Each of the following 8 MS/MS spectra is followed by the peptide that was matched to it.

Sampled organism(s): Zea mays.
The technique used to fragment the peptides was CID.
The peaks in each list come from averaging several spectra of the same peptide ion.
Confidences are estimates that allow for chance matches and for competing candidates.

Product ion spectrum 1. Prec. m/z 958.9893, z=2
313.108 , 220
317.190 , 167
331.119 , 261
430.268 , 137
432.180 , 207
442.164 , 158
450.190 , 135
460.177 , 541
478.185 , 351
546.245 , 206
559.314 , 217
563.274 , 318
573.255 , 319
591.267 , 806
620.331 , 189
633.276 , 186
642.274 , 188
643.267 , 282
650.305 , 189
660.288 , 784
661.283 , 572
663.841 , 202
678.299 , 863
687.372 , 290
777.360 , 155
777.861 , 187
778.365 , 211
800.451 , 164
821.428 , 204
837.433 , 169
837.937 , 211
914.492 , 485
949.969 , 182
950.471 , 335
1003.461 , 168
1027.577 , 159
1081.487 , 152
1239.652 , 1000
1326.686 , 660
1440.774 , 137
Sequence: ENSFLSPDINLQELAAR
Probability: 0.99
Alternative assignments: n/a
Molecular formula: C83H133N23O29
Calculated monoisotopic mass: 1915.9640 Da
Residues whose order the peaks leave open: E1-N2, P7-D8, A15-R17
Interpreted peaks:
mz,ion
313.108,b3-H2O
317.190,y3
331.119,b3
430.268,y4
450.190,a4
460.177,b4-H2O
478.185,b4
559.314,y5
563.274,a5
573.255,b5-H2O
591.267,b5
620.331,y11²⁺
650.305,a6
660.288,b6-H2O
661.283,b6-NH3
663.841,y12²⁺
678.299,b6
687.372,y6
800.451,y7
837.433,y15²⁺
837.937,y15²⁺+i
914.492,y8
949.969,p-H2O²⁺
950.471,p-NH3²⁺
1003.461,b9
1027.577,y9
1239.652,y11
1326.686,y12

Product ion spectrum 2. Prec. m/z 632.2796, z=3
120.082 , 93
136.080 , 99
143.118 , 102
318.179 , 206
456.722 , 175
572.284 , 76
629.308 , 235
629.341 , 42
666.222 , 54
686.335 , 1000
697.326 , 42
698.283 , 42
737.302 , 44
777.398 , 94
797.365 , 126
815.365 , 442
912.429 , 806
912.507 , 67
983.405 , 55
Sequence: GLFYDTGNDPEGGYYAR
Probability: 0.90
Alternative assignments: n/a
Molecular formula: C85H115N21O29
Calculated monoisotopic mass: 1893.8170 Da
Residues whose order the peaks leave open: G1-F3, Y4-T6, G7-D9, Y14-R17
Interpreted peaks:
mz,ion
120.082,imm F
143.118,a2
318.179,b3
456.722,y8²⁺
572.284,y4
629.308,y5
686.335,y6
697.326,b6
797.365,y7-H2O
815.365,y7
912.429,y8
983.405,b9

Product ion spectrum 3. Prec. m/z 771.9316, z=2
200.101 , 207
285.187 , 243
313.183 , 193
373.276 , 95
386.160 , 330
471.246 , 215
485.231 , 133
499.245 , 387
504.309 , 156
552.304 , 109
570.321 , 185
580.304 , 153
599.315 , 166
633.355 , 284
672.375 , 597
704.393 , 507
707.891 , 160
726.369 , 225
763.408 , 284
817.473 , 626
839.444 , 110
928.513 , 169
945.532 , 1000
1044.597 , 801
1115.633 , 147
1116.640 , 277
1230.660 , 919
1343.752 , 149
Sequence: GAALN(+0.98)AVQIAEMLLK
Probability: 0.99
Alternative assignments: n/a
Molecular formula: C68H119N17O21S
Calculated monoisotopic mass: 1541.8487 Da
Residues whose order the peaks leave open: G1-A2, E11-M12, L13-K15
Interpreted peaks:
mz,ion
200.101,b3
285.187,a4
313.183,b4
373.276,y3
471.246,a6
499.245,b6
580.304,b7-H2O
633.355,y5
672.375,y12²⁺
704.393,y6
707.891,y13²⁺
726.369,b8
763.408,p-NH3²⁺
817.473,y7
839.444,b9
928.513,y8-NH3
945.532,y8
1044.597,y9
1115.633,y10
1230.660,y11
1343.752,y12

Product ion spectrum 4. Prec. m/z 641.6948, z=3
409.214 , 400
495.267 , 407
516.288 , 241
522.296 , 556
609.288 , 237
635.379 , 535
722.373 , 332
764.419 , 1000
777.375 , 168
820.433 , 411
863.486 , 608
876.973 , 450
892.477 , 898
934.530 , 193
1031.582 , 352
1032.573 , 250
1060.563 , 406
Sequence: GIITEHLQPAVEIISFR
Probability: 0.99
Alternative assignments: n/a
Molecular formula: C88H143N23O25
Calculated monoisotopic mass: 1922.0625 Da
Residues whose order the peaks leave open: G1-I2, T4-L7, V11-E12, S15-R17
Interpreted peaks:
mz,ion
409.214,y3
495.267,b9²⁺
516.288,y9²⁺
522.296,y4
635.379,y5
764.419,b7
820.433,y14²⁺
863.486,y7
876.973,y15²⁺
892.477,b8
934.530,y8
1031.582,y9
1032.573,a10
1060.563,b10

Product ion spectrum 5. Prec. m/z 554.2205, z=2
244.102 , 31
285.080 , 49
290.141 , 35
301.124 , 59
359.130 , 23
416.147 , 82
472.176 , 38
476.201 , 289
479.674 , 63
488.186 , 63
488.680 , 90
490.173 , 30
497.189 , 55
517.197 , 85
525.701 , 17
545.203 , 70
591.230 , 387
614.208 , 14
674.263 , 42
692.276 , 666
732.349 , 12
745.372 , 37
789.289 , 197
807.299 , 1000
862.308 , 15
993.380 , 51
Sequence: GGWDTDGEDR
Probability: 0.99
Alternative assignments: n/a
Molecular formula: C44H62N14O20
Calculated monoisotopic mass: 1106.4265 Da
From protein: DEAD-box ATP-dependent RNA helicase 3B, chloroplastic (RH3B, A0A1D6LAB7)
Position in protein: 650-659
Protein's organism: Zea mays
Residues whose order the peaks leave open: G7-E8, D9-R10
Interpreted peaks:
mz,ion
244.102,int(GW)
290.141,y2
301.124,b3
359.130,int(GWD)
416.147,b4
476.201,y4
488.186,y8-H2O²⁺
488.680,y8-NH3²⁺
497.189,y8²⁺
517.197,b5
525.701,y9²⁺
545.203,p-H2O²⁺
591.230,y5
614.208,b6-H2O
674.263,y6-H2O
692.276,y6
789.289,y7-H2O
807.299,y7
993.380,y8

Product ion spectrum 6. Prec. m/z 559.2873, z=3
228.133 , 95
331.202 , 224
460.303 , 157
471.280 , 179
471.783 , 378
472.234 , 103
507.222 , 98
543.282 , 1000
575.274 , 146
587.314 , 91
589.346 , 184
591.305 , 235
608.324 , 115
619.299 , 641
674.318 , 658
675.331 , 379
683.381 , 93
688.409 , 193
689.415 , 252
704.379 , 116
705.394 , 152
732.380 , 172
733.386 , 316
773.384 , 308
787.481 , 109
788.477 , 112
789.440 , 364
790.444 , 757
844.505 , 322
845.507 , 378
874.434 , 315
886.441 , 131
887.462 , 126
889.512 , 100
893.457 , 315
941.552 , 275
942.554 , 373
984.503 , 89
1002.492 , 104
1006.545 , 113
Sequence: FGALDAVQTVMPDVGR
Probability: 0.90
Alternative assignments: n/a
Molecular formula: C73H118N20O23S
Calculated monoisotopic mass: 1674.8399 Da
Residues whose order the peaks leave open: F1-A6, V7-Q8, P12-D13, V14-R16
Interpreted peaks:
mz,ion
331.202,y3
543.282,y5
575.274,b6
674.318,y6
675.331,y6+i
773.384,y7
874.434,y8
984.503,b10-H2O
1002.492,b10

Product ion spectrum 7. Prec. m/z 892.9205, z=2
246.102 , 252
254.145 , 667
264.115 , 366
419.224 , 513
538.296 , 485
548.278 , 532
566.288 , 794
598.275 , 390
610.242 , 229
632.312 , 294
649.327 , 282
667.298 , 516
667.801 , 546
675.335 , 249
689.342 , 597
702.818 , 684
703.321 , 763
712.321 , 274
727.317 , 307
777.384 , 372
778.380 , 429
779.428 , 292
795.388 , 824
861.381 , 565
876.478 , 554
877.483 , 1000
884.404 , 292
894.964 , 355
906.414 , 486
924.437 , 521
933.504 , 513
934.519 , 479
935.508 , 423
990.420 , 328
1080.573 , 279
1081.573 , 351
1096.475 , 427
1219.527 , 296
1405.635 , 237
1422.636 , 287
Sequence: GTIFFTQEGDGPTAVTGS
Probability: 0.90
Alternative assignments: n/a
Molecular formula: C78H117N19O29
Calculated monoisotopic mass: 1783.8265 Da
From protein: Superoxide dismutase [Cu-Zn] 4AP (SODCC.2, P23346)
Position in protein: 16-33
Protein's organism: Zea mays
Residues whose order the peaks leave open: G1-F4, T6-Q7, G9-D10, P12-A14, T16-S18
Interpreted peaks:
mz,ion
246.102,y3-H2O
254.145,b3-H2O
264.115,y3
419.224,b4
538.296,a5
548.278,b5-H2O
566.288,b5
632.312,y7
649.327,b6-H2O
689.342,y8
777.384,b7-H2O
795.388,b7
861.381,y10
884.404,p-NH3²⁺
906.414,b8-H2O
924.437,b8
990.420,y11
1096.475,b10
1219.527,y13
1422.636,b14

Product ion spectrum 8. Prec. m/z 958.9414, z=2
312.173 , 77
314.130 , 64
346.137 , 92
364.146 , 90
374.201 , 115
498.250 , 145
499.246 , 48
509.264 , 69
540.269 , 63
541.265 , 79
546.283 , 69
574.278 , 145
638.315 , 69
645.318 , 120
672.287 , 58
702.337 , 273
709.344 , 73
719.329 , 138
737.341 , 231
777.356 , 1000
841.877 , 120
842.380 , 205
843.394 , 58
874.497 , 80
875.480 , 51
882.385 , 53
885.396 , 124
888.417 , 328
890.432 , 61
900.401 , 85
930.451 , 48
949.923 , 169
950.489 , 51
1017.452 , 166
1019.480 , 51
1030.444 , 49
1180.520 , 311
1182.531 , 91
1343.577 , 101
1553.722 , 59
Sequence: FSEPLYYEWGFWHR
Probability: 0.99
Alternative assignments: n/a
Molecular formula: C96H117N21O22
Calculated monoisotopic mass: 1915.8682 Da
Residues whose order the peaks leave open: P4-L5, H13-R14
Interpreted peaks:
mz,ion
312.173,y2
314.130,int(SEP)
346.137,b3-H2O
364.146,b3
374.201,int(PLY)
498.250,y3
499.246,y3+i
546.283,a5
574.278,b5
645.318,y4
672.287,y9²⁺
702.337,y5
709.344,a6
719.329,b6-H2O
737.341,b6
777.356,y11²⁺
841.877,y12²⁺
842.380,y12²⁺+i
882.385,b7-H2O
885.396,y13²⁺
888.417,y6
900.401,b7
949.923,p-H2O²⁺
1017.452,y7
1180.520,y8
1343.577,y9
1553.722,y11